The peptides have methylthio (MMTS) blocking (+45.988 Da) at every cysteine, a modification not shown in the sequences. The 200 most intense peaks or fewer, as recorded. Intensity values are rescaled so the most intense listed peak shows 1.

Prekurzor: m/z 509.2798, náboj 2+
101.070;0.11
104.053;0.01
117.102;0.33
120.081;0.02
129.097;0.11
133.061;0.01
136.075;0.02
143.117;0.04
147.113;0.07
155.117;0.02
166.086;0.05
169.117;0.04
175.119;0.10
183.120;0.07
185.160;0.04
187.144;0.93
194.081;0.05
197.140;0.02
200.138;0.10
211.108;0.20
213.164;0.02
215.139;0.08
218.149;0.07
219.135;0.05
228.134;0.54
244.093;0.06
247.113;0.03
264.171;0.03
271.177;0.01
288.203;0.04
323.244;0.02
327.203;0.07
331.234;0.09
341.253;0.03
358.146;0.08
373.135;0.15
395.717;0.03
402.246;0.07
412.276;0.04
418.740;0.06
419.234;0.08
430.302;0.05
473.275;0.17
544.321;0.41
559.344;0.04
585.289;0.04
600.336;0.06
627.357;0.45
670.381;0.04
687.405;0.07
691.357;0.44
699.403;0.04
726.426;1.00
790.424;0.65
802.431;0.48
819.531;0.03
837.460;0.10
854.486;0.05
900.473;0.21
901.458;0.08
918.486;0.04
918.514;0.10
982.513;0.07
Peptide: VQVM[Oxidation]AANLR
Estimated confidence: 0.99
Close rivals: -
Modifications: oxidation on M4; Formula: C42H76N14O13S; Calculated monoisotopic mass: 1016.5437 Da; Precursor mass error: +1.3 ppm; Intensity explained: 51%; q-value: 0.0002; Residues whose order the peaks leave open: none
Peak identities: 726.426 = y7-CH4SO, 790.424 = y7, 228.134 = b2, 627.357 = y6-CH4SO, 691.357 = y6, 544.321 = y5, 211.108 = b2-NH3, 101.070 = imm Q, 175.119 = y1, 200.138 = a2, 901.458 = y8-NH3, 402.246 = y3, 327.203 = b3, 854.486 = y8-CH4SO, 288.203 = y2, 918.486 = y8, 395.717 = y7(2+), 271.177 = y2-NH3, 104.053 = imm M

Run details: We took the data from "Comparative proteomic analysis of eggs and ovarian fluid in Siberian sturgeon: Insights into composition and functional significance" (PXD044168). The biological source of the sample is Acipenser baerii. Digestion was done with trypsin. Mass spectrometer used: Orbitrap Exploris 480.